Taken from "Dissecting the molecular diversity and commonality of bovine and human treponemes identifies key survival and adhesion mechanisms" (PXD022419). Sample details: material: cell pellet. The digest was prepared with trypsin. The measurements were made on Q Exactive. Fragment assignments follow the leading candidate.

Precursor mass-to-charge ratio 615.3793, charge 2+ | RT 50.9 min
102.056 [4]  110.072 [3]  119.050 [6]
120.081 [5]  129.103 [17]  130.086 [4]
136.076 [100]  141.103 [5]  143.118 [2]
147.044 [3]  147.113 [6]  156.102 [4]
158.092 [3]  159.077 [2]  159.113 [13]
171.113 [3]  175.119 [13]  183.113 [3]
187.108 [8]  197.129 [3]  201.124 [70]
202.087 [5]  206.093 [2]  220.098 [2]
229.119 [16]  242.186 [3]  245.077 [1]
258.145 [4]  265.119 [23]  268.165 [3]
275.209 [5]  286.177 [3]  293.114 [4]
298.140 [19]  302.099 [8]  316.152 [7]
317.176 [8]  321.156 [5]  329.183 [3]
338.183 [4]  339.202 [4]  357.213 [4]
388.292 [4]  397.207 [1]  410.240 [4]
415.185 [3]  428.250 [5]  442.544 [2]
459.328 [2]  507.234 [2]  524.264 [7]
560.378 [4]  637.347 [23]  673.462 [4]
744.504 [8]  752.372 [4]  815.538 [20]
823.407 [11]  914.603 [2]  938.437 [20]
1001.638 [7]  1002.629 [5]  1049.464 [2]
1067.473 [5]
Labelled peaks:
y1-H2O: 129.103
y1-NH3: 130.086
y1: 147.113
a2: 201.124
b2: 229.119
int(SVA): 258.145
int(ALT-H2O): 268.165
y2: 275.209
int(ALT): 286.177
b3-H2O: 298.140
b3: 316.152
int(SVAA): 329.183
int(AALT): 357.213
y3: 388.292
b4-H2O: 397.207
y4: 459.328
y5: 560.378
y6: 673.462
y7: 744.504
y8: 815.538
y9: 914.603
y10: 1001.638
Hits:
1. DISVAALTALKK (high, 99%)
Mods: none
Theoretical neutral mass: 1228.7391 Da
Intensity explained: 39%
Backbone bonds with an ion: 10 of 11
Probable second peptide in the scan: YEDADLWYR (2+), giving y1 175.119, b2 293.114, y2 338.183, y3 524.264, y4 637.347, y5 752.372, y6 823.407, y7 938.437